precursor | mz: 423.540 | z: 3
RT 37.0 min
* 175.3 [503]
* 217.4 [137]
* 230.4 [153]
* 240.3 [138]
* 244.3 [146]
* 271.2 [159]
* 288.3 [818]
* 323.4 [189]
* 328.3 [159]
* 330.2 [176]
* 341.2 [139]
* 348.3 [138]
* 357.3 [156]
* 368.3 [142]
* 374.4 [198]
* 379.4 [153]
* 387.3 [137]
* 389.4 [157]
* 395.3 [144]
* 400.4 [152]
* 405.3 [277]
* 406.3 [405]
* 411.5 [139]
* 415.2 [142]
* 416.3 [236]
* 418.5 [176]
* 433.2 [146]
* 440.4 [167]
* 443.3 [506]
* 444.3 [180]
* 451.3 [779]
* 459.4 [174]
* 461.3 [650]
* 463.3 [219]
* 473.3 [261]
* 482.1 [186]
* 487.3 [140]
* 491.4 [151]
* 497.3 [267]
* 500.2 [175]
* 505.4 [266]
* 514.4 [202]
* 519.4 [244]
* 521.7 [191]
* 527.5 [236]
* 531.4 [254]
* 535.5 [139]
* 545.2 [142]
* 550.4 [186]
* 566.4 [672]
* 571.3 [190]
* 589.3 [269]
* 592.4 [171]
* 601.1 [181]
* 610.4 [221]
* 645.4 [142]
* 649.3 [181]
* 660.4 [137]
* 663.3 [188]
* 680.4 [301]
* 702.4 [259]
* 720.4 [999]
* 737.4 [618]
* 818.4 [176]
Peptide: KMNSAGNDYLR (99%)
Mods: none; Molecular formula: C52H85N17O18S; Theoretical neutral mass: 1267.5979 Da; Bonds covered: 8 of 10; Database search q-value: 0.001
Assigned peaks: 175.3 is y1 | 288.3 is y2 | 451.3 is y3 | 566.4 is y4 | 680.4 is y5 | 737.4 is y6 | 505.4 is y9++ | 461.3 is b4 | 589.3 is b6 | 818.4 is b8 | 491.4 is b9++ | 271.2 is y2-NH3 | 357.3 is b3-NH3 | 443.3 is b4-H2O

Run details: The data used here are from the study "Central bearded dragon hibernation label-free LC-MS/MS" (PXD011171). Sample from Pogona vitticeps. enzyme=trypsin. Measurements were performed with Orbitrap Fusion Lumos as the instrument. Fragment m/z values are accurate only to about 0.5.